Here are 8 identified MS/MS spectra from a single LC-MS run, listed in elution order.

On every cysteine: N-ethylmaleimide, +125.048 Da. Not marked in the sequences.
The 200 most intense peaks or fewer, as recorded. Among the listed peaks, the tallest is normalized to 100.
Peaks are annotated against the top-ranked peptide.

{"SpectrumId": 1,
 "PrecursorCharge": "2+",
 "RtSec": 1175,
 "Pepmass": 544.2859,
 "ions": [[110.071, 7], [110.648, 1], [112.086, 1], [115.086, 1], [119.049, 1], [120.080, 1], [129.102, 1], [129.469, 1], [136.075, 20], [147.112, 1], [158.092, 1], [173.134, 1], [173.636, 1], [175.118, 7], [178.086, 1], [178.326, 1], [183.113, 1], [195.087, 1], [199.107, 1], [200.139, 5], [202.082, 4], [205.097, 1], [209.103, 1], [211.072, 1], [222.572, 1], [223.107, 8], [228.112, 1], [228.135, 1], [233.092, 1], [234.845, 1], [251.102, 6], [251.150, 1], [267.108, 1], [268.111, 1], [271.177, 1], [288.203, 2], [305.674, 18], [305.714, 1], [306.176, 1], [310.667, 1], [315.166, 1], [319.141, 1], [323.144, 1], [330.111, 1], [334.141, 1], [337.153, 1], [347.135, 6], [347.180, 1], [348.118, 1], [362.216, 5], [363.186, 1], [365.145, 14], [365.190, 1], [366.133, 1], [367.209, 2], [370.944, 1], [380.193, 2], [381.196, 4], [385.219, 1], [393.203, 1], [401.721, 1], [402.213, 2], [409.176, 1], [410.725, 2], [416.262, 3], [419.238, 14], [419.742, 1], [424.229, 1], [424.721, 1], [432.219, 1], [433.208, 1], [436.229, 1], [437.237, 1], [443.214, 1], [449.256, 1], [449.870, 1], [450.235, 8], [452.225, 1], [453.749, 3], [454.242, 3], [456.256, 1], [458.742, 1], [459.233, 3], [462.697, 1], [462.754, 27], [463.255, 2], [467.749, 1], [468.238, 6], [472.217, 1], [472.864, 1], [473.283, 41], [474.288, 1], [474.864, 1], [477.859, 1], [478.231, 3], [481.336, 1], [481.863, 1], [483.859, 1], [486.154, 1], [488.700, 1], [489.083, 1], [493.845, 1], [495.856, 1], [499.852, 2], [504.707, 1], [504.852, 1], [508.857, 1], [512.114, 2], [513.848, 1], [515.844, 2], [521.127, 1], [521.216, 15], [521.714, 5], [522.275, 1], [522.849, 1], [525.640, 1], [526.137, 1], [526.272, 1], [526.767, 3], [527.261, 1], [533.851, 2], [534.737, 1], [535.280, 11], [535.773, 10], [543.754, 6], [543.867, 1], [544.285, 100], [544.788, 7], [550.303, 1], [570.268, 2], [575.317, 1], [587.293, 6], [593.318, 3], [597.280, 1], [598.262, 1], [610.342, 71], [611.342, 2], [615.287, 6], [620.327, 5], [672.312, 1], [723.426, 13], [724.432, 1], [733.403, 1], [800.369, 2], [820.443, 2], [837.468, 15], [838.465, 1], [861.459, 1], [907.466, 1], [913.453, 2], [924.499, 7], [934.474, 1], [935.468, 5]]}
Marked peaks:
y1 175.118
y2 288.203
y3 416.262
y4 473.283
y5 610.342
y5++ 305.674
y6 723.426
y6++ 362.216
y7 837.468
y7++ 419.238
y8 924.499
y8++ 462.754
b2 251.102
b3 365.145
b4 478.231
b5 615.287
b6 672.312
b7 800.369
b8 913.453
y1-NH3 158.092
y2-NH3 271.177
y4-NH3 456.256
y5-NH3 593.318
y7-NH3 820.443
y7-NH3++ 410.725
y8-NH3 907.466
y8-H2O++ 453.749
y8-NH3++ 454.242
b2-H2O 233.092
b3-H2O 347.135
b3-NH3 348.118
b5-H2O 597.280
b5-NH3 598.262
a2 223.107
a3 337.153
a4 450.235
a5 587.293
prec-H2O++ 535.280
prec-NH3++ 535.773
prec++ 544.285
internal HG 195.087
internal NI-CO 200.139
internal SN 202.082
internal NI 228.135
internal IH 251.150
internal SNI 315.166
internal HGQ 323.144
internal NIH 365.190
internal IHGQ 436.229
internal SNIH 452.225
H immonium 110.071
R-NH3 immonium 112.086
Y immonium 136.075
y5++ M+1 306.176
y7++ M+1 419.742
y8++ M+1 463.255
y4 M+1 474.288
prec++ M+1 544.788
y5 M+1 611.342
y6 M+1 724.432
y7 M+1 838.465
Proposed peptides:
- YSNIHGQLR	confident, 99%
Modifications: none

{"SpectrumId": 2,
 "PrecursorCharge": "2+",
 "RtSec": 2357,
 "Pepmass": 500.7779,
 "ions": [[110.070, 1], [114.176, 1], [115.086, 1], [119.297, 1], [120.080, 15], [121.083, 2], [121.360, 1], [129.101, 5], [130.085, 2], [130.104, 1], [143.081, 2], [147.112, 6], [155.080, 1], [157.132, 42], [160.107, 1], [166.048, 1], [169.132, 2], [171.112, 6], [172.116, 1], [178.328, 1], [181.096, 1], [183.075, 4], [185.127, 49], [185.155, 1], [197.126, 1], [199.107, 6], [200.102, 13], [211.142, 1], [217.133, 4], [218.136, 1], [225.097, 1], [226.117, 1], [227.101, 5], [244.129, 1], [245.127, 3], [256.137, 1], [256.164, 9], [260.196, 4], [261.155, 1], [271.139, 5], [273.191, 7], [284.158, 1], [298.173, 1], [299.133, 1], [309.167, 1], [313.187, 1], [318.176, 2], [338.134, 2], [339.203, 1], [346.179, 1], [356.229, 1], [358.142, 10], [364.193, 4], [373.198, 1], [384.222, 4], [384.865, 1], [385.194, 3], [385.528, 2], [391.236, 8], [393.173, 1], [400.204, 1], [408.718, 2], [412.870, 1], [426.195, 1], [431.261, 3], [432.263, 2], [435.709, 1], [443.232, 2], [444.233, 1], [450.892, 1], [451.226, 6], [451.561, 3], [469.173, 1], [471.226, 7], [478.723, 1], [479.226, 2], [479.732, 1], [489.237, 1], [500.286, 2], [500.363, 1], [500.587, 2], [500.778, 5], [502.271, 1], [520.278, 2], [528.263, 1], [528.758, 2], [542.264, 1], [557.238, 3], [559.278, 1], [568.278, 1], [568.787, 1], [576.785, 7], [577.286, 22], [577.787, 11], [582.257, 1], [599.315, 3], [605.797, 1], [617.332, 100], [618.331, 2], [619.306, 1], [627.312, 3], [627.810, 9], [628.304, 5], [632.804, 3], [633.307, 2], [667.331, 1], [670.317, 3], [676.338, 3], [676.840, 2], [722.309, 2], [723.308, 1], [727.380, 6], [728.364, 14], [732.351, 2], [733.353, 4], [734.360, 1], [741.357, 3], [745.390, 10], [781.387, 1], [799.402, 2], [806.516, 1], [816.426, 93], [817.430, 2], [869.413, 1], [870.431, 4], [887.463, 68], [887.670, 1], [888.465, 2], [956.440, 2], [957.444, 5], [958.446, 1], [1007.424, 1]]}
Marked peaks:
y1 147.112
y2 260.196
y3 391.236
y4 520.278
y5 617.332
y5++ 309.167
y6 745.390
y6++ 373.198
y7 816.426
y7++ 408.718
y8 887.463
b2 185.127
b3 256.164
b4 384.222
b7 741.357
y1-H2O 129.101
y1-NH3 130.085
y4-H2O 502.271
y5-H2O 599.315
y6-H2O 727.380
y6-NH3 728.364
y6-H2O++ 364.193
y7-NH3 799.402
y7-NH3++ 400.204
y8-NH3 870.431
a2 157.132
a4 356.229
prec++ 500.778
internal AA-CO 115.086
internal AA 143.081
internal PE-CO 199.107
internal AQ 200.102
internal QP 226.117
internal PE 227.101
internal AAQ 271.139
internal PEM 358.142
internal AQPE 426.195
internal PEML 471.226
y1-H2O M+1 130.104
y5 M+1 618.331
y7 M+1 817.430
y8 M+1 888.465
Proposed peptides:
- IAAQPEMLK	confident, 99%
Modifications: none
Probably mixed in: FPTPVSHGEDLGNK, 3+, precursor 499.92. Ions: b2 245.127, y2 261.155, y3 318.176, y4 431.261, y7 732.351, y8 869.413, y9 956.440

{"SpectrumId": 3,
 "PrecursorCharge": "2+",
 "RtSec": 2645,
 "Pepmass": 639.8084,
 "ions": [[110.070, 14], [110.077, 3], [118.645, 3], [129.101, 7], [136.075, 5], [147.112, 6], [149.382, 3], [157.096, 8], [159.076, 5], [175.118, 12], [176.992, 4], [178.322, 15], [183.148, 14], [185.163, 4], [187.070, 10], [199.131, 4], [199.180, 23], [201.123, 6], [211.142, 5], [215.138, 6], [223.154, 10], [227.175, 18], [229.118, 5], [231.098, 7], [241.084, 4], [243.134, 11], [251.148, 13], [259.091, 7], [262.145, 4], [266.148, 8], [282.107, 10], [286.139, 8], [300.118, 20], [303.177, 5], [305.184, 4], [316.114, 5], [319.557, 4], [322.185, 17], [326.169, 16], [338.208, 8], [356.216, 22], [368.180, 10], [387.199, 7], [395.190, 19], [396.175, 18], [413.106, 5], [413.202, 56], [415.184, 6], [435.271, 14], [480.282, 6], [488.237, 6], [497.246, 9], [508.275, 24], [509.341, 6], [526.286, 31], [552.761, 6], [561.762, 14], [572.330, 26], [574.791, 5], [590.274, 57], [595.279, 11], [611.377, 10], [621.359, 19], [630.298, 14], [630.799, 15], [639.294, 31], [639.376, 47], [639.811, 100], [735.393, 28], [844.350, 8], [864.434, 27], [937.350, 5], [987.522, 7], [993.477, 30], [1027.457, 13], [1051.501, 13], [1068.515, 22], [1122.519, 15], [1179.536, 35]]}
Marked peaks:
y1 175.118
y2 322.185
y3 435.271
y4 572.330
y5 735.393
y6 864.434
y7 993.477
y7++ 497.246
y8 1122.519
y8++ 561.762
y9 1179.536
y9++ 590.274
b2 157.096
b3 286.139
b4 415.184
b7 844.350
b9++ 552.761
y7-H2O++ 488.237
a2 129.101
prec-H2O++ 630.799
prec++ 639.811
internal GEE 316.114
H immonium 110.070
Y immonium 136.075
Proposed peptides:
- VGEEEYHIFR	confident, 99%
Modifications: none

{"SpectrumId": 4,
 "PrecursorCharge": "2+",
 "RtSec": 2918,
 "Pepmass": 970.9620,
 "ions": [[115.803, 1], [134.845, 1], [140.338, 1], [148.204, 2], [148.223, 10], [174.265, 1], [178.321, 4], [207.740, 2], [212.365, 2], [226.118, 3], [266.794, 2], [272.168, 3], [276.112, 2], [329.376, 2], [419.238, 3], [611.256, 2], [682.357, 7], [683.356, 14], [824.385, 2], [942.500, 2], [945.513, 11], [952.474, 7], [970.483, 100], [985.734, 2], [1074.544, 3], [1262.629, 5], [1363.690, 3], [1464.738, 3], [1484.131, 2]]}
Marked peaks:
y2 272.168
y3 419.238
y8 945.513
y9 1074.544
y11 1262.629
y12 1363.690
y12++ 682.357
y13 1464.738
Proposed peptides:
- TNSSSTTSTEPNTTIFPR	probable, 90%
Modifications: none

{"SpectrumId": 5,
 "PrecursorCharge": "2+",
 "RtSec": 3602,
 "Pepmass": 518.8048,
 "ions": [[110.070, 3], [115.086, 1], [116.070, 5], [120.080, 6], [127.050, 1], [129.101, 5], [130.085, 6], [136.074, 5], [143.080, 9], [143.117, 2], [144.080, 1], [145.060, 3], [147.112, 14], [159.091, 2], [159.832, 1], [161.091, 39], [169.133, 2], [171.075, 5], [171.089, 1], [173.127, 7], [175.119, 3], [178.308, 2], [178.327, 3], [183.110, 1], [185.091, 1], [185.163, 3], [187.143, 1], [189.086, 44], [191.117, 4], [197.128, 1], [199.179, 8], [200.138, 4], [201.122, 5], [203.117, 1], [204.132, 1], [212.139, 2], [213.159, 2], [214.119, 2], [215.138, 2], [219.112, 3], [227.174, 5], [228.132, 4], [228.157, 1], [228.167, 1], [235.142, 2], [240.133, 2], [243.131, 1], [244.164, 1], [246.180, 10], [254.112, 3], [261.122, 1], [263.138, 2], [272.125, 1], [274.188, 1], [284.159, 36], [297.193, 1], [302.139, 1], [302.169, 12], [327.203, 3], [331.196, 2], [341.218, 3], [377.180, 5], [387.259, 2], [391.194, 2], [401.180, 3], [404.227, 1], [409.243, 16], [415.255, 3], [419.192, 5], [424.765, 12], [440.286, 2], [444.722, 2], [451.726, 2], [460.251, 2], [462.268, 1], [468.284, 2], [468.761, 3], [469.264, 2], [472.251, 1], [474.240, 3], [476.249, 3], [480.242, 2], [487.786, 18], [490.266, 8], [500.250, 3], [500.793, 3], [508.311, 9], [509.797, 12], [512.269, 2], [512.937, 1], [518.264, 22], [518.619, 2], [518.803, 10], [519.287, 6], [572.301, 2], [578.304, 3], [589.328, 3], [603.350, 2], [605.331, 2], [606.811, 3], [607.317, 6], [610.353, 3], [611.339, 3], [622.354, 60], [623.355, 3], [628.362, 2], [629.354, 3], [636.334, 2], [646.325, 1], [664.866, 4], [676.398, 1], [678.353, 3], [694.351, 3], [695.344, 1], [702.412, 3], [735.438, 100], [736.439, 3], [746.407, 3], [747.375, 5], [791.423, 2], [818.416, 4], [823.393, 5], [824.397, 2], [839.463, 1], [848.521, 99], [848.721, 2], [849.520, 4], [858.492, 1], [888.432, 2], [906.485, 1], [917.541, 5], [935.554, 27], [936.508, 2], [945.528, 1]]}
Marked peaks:
y1 147.112
y2 246.180
y3 409.243
y4 508.311
y5 622.354
y6 735.438
y7 848.521
y7++ 424.765
y8 935.554
y8++ 468.284
b2 189.086
b3 302.169
b4 415.255
b6 628.362
b7 791.423
y1-H2O 129.101
y1-NH3 130.085
y5-NH3 605.331
y8-H2O 917.541
b2-H2O 171.075
b3-H2O 284.159
b5-NH3 512.269
b6-H2O 610.353
b6-NH3 611.339
a2 161.091
a4 387.259
prec-H2O++ 509.797
prec++ 518.803
internal SL-CO 173.127
internal SL-H2O 183.110
internal LL-CO 199.179
internal LN-CO 200.138
internal SL 201.122
internal NV 214.119
internal LL 227.174
internal LN 228.132
internal VY-CO 235.142
internal VY 263.138
internal LNV 327.203
internal LLN 341.218
internal NVY 377.180
internal LLNV 440.286
internal NVYV 476.249
internal LNVY 490.266
Y immonium 136.074
y5 M+1 623.355
y6 M+1 736.439
y7 M+1 849.520
Proposed peptides:
- TSLLNVYVK	confident, 99%
Modifications: none

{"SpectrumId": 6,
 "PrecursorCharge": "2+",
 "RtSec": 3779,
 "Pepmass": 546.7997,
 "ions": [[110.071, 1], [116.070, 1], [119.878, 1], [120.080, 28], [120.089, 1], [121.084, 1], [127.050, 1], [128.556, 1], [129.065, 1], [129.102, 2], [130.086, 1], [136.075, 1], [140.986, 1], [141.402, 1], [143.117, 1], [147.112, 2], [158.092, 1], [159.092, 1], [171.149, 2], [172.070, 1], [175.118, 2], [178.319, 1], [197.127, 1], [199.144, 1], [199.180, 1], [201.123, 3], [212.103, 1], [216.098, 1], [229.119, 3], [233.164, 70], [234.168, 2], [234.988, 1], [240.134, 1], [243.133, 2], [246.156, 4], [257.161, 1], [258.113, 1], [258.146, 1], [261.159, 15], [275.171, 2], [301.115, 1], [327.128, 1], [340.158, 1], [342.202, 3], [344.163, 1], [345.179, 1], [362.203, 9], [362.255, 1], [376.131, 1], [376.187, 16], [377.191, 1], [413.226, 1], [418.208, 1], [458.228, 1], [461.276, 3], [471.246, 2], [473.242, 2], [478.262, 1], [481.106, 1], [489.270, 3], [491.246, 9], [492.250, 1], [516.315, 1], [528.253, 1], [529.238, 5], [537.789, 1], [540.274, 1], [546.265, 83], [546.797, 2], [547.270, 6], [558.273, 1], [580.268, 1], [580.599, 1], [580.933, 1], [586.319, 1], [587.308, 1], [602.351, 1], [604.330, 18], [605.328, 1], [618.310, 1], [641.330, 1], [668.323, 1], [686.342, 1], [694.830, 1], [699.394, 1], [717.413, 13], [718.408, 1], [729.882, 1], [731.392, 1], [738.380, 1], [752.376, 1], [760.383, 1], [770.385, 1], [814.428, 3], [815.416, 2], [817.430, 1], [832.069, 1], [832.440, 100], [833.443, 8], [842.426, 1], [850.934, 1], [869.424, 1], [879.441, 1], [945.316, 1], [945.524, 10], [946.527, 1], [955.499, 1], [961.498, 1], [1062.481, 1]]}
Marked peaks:
y1 147.112
y2 275.171
y3 362.203
y4 491.246
y5 604.330
y6 717.413
y7 832.440
y8 945.524
b2 261.159
b3 376.187
b4 489.270
b5 602.351
b6 731.392
y1-H2O 129.102
y1-NH3 130.086
y2-H2O 257.161
y2-NH3 258.146
y3-NH3 345.179
y5-H2O 586.319
y5-NH3 587.308
y7-H2O 814.428
y7-NH3 815.416
a2 233.164
a4 461.276
prec-H2O++ 537.789
prec++ 546.797
internal ID-CO 201.123
internal SQ 216.098
internal ID 229.119
internal LE 243.133
internal IDI 342.202
internal LESQ 458.228
internal DILE 471.246
F immonium 120.080
F immonium M+1 121.084
a2 M+1 234.168
b3 M+1 377.191
y4 M+1 492.250
y5 M+1 605.328
y7 M+1 833.443
y8 M+1 946.527
Proposed peptides:
- FIDILESQK	confident, 99%
Modifications: none

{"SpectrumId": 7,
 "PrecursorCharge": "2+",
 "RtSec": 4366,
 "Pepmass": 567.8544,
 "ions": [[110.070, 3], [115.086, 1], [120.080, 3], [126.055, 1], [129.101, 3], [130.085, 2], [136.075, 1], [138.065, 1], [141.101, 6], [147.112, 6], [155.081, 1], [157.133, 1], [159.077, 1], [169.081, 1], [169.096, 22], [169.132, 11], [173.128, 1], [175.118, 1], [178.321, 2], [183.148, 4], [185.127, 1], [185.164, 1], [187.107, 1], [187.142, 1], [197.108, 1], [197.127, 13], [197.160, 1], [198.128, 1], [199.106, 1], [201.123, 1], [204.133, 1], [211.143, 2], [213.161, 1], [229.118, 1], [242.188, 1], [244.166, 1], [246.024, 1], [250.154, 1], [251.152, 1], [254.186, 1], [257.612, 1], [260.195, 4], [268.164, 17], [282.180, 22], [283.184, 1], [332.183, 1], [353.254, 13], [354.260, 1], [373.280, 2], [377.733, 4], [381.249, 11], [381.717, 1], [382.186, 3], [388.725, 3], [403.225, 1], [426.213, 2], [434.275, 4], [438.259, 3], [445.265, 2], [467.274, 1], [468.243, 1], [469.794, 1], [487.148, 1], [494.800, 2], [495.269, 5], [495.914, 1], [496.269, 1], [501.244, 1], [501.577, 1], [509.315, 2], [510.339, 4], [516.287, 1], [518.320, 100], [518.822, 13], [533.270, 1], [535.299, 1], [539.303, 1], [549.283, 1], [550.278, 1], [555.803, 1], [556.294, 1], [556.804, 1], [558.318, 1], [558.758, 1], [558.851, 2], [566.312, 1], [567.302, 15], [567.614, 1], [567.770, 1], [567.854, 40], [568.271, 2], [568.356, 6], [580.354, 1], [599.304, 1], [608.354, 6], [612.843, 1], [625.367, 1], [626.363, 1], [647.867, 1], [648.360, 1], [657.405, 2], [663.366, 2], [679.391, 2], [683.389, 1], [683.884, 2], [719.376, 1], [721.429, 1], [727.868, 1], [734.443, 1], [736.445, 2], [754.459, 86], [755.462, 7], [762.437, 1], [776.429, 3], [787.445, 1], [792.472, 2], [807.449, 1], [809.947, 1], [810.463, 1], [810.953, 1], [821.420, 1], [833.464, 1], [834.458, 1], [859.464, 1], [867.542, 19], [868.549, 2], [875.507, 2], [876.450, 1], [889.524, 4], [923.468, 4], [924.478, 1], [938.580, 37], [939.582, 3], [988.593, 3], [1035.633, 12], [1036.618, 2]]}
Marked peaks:
y1 147.112
y2 260.195
y3 373.280
y4 510.339
y5 657.405
y6 754.459
y6++ 377.733
y7 867.542
y7++ 434.275
y8 938.580
y8++ 469.794
y9 1035.633
y9++ 518.320
b2 197.127
b3 268.164
b4 381.249
b6 625.367
b7++ 381.717
b8 875.507
b8++ 438.259
b9 988.593
b9++ 494.800
y1-H2O 129.101
y1-NH3 130.085
b3-H2O 250.154
a2 169.132
a4 353.254
prec-H2O++ 558.851
prec++ 567.854
internal PA-CO 141.101
internal AL-CO 157.133
internal PA 169.096
internal LP-CO 183.148
internal AL 185.127
internal LP 211.143
internal HL 251.152
internal PAL 282.180
internal PFH 382.186
internal LPFH 495.269
internal PFHLL 608.354
H immonium 110.070
F immonium 120.080
internal PAL M+1 283.184
a4 M+1 354.260
internal LPFH M+1 496.269
y9++ M+1 518.822
prec++ M+1 568.356
y6 M+1 755.462
y7 M+1 868.549
y8 M+1 939.582
Proposed peptides:
- VPALPFHLLK	confident, 99%
Modifications: none

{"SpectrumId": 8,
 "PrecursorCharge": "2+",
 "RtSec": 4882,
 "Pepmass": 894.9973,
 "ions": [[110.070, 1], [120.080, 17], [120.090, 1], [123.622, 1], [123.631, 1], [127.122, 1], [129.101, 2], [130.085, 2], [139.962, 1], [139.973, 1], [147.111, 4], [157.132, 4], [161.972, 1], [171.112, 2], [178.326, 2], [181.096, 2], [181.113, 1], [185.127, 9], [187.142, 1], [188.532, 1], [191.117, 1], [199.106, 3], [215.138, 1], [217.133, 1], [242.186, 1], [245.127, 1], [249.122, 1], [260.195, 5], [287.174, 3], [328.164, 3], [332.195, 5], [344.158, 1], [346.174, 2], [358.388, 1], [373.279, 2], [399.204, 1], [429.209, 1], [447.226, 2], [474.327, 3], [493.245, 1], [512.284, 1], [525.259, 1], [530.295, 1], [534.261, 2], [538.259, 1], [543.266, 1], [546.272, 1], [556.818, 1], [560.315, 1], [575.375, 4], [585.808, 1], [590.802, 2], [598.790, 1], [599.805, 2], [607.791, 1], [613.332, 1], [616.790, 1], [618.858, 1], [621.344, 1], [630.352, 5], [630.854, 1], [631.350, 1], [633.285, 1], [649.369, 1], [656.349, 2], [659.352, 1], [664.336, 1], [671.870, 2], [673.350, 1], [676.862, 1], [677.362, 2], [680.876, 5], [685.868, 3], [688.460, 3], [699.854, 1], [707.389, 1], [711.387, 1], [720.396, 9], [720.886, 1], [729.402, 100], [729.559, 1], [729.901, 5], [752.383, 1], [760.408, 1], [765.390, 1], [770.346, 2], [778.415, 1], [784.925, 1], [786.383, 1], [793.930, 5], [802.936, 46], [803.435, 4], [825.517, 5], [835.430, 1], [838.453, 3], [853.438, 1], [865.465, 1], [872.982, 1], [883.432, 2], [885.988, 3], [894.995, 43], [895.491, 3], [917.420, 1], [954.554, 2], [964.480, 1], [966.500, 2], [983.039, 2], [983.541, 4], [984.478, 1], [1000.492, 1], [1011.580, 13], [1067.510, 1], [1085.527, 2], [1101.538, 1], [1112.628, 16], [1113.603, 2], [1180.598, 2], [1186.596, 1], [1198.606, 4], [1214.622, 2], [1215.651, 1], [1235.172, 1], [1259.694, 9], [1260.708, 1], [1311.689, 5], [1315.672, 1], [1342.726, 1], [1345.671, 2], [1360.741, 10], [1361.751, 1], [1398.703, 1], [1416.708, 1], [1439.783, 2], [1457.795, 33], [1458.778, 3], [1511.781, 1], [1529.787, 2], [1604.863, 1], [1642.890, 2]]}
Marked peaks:
y1 147.111
y2 260.195
y3 373.279
y4 474.327
y5 575.375
y6 688.460
y7 825.517
y8 954.554
y9 1011.580
y10 1112.628
y10++ 556.818
y11 1259.694
y11++ 630.352
y12 1360.741
y12++ 680.876
y13 1457.795
y13++ 729.402
y14 1604.863
y14++ 802.936
y15++ 838.453
b2 185.127
b3 332.195
b5 530.295
b6 677.362
b7 778.415
b8 835.430
b9 964.480
b10 1101.538
b11 1214.622
b12 1315.672
b13 1416.708
b14 1529.787
b15 1642.890
y1-H2O 129.101
y1-NH3 130.085
y2-H2O 242.186
y11-H2O++ 621.344
y12-H2O 1342.726
y12-H2O++ 671.870
y13-H2O 1439.783
y13-H2O++ 720.396
y13-NH3++ 720.886
y14-H2O++ 793.930
b5-H2O 512.284
b6-H2O 659.352
b7-H2O 760.408
b13-H2O 1398.703
b13-H2O++ 699.854
b14-H2O 1511.781
a2 157.132
a6 649.369
prec-H2O++ 885.988
prec++ 894.995
internal PT-CO 171.112
internal PT-H2O 181.096
internal LT-CO 187.142
internal PT 199.106
internal LT 215.138
internal FP-CO 217.133
internal FP 245.127
internal TF 249.122
internal FPT-H2O 328.164
internal FPT 346.174
internal FPTF 493.245
internal PTFTGE 633.285
H immonium 110.070
F immonium 120.080
y11++ M+1 630.854
y11++ M+2 631.350
y13++ M+1 729.901
y14++ M+1 803.435
prec++ M+1 895.491
y11 M+1 1260.708
y12 M+1 1361.751
Proposed peptides:
- LAFPTFTGEHLTTLIK	confident, 99%
Modifications: none

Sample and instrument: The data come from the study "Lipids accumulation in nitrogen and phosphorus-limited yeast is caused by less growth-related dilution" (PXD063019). The study covers Yarrowia lipolytica and Rhodotorula toruloides. Sample details: strain: IFO0880; material: cells; method: label-free data-dependent acquisition, Orbitrap Fusion Lumos. enzyme=trypsin. Fragmentation used: HCD.